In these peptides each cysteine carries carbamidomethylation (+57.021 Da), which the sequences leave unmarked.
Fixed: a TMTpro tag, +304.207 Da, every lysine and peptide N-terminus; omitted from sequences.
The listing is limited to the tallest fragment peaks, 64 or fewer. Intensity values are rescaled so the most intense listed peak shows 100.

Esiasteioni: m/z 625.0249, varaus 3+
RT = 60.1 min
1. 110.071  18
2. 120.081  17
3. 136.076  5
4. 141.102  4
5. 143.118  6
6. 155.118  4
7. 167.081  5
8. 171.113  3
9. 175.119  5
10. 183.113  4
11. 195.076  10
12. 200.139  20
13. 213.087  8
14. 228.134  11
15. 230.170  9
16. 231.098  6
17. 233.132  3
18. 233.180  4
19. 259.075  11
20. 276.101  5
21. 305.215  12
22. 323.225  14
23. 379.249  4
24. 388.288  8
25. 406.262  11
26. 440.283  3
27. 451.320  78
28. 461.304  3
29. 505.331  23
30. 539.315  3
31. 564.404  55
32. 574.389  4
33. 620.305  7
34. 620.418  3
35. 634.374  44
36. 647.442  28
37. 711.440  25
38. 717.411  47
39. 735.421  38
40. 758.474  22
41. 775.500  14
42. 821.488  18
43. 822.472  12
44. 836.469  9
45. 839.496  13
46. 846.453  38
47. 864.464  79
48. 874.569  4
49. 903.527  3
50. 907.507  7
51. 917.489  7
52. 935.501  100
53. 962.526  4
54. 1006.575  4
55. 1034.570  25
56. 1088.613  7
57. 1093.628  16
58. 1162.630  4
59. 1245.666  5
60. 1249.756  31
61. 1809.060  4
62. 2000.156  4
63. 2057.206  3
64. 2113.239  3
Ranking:
1. TVETEAVQM[Oxidation]LK [0.99]
Mods: oxidation on M9
Matched intensity: 76%
Bond coverage: 10 of 10
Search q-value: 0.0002
Protein's organism: Rattus norvegicus
Neutral mass: 1872.053 Da
Residues whose order the peaks leave open: none
Annotated peaks: 143.118 [internal AV-CO], 171.113 [internal AV], 200.139 [internal VQ-CO], 213.087 [internal ET-H2O], 228.134 [internal VQ], 231.098 [internal ET], 276.101 [internal QM[Oxidation]], 305.215 [whole tag], 406.262 [b1], 451.320 [y1], 505.331 [b2], 564.404 [y2], 634.374 [b3], 647.442 [y3-CH4SO], 711.440 [y3], 717.411 [b4-H2O], 735.421 [b4], 775.500 [y4-CH4SO], 821.488 [y4-H2O], 822.472 [y4-NH3], 836.469 [a5], 839.496 [y4], 846.453 [b5-H2O], 864.464 [b5], 874.569 [y5-CH4SO], 907.507 [a6], 917.489 [b6-H2O], 935.501 [b6], 1006.575 [a7], 1034.570 [b7], 1162.630 [b8], 1245.666 [b9-CH4SO]

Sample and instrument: Sample species: Rattus norvegicus. Sample conditions: material: hippocampus; time: young adult (8 weeks old at start); tmt mix: ethanol gavage and water gavage rats; fraction: 22. Protease used: trypsin. Acquired on Q Exactive HF.